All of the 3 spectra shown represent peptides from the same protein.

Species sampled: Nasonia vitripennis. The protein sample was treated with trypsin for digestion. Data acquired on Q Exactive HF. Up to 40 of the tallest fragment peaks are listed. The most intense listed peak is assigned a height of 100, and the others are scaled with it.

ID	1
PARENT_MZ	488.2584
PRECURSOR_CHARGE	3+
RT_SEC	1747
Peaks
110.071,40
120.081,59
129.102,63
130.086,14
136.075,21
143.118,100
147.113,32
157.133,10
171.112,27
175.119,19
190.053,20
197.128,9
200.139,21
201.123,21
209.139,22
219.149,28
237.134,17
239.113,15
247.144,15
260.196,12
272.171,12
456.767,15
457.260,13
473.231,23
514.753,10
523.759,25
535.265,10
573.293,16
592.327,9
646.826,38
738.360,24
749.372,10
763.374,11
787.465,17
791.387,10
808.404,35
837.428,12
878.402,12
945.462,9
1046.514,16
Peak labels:
- y1 +K, 147.113
- y2 +L, 260.196
- y6, 592.327
- y8 +SE, 808.404
- y9 +H, 945.462
- y9^2, 473.231
- y10 +T, 1046.514
- y10^2, 523.759
- y11^2 +V, 573.293
- y12^2 +F, 646.826
- b2 +AV, 171.112
- y1-18, 129.102
- y1-17, 130.086
- y4-17^2, 201.123
- y10-18^2, 514.753
- a2, 143.118
- VF-28 internal, 219.149
- TH internal, 239.113
- VF internal, 247.144
- H immonium, 110.071
- F immonium, 120.081
Top candidate: AVFVTHSESSTGLK (prob. 0.99)

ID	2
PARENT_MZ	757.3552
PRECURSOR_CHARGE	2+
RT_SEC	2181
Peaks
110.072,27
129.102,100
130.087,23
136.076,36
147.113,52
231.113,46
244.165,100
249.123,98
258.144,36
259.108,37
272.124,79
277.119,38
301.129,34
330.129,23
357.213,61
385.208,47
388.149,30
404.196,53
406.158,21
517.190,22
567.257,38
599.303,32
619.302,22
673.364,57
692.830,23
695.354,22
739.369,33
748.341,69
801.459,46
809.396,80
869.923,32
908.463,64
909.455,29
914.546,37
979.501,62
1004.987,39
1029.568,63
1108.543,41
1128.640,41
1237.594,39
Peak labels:
- y1 +K, 147.113
- y2 +P, 244.165
- y3 +C[Carbamidomethyl], 404.196
- y4 +Y, 567.257
- y5 +K, 695.354
- y6 +N, 809.396
- y7 +V, 908.463
- y8 +A, 979.501
- y9 +E, 1108.543
- y10 +E, 1237.594
- y10^2, 619.302
- y11^2 +F, 692.830
- b2 +EF, 277.119
- b3 +E, 406.158
- y1-18, 129.102
- y1-17, 130.087
- b2-18, 259.108
- b3-18, 388.149
- b4-18, 517.190
- a2, 249.123
- precursor-18^2, 748.341
- EEA internal, 330.129
- Y immonium, 136.076
Top candidate: EFEEAVNKYC[Carbamidomethyl]PK (prob. 0.99)
Likely interfering peptide: VGDIVDIKGNGAVQK (2+, m/z 756.92): b3 272.124, b4 385.208, b6 599.303, y7 673.364, y8 801.459, y9 914.546, y10 1029.568, y11 1128.640

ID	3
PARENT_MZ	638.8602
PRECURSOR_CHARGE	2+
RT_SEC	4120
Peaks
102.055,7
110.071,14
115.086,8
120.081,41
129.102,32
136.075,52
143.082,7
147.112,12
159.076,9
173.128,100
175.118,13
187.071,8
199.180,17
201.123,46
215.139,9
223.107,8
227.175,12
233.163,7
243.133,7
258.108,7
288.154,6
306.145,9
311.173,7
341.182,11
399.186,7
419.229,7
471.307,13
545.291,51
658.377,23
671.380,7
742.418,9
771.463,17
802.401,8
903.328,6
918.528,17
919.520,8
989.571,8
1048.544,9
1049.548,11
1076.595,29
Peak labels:
- y1 +K, 147.112
- y5, 545.291
- y6 +L, 658.377
- y7 +I, 771.463
- y8 +F, 918.528
- y9 +A, 989.571
- y10 +S, 1076.595
- b2 +TV, 201.123
- b3 +S, 288.154
- y1-18, 129.102
- b4-18, 341.182
- a2, 173.128
- SA internal, 159.076
- IL-28 internal, 199.180
- IL internal, 227.175
- SAF internal, 306.145
- PSDV internal, 399.186
- SAFI internal, 419.229
- F immonium, 120.081
Top candidate: TVSAFILPSDVK (prob. 0.99)

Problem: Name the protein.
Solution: Alanine--glyoxylate aminotransferase (103316660, A0A7M7M6E8).

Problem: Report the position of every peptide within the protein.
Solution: EFEEAVNKYCPK (134-145), AVFVTHSESSTGLK (146-159), TVSAFILPSDVK (321-332).

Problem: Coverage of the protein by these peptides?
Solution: 38 of 400 residues (10%).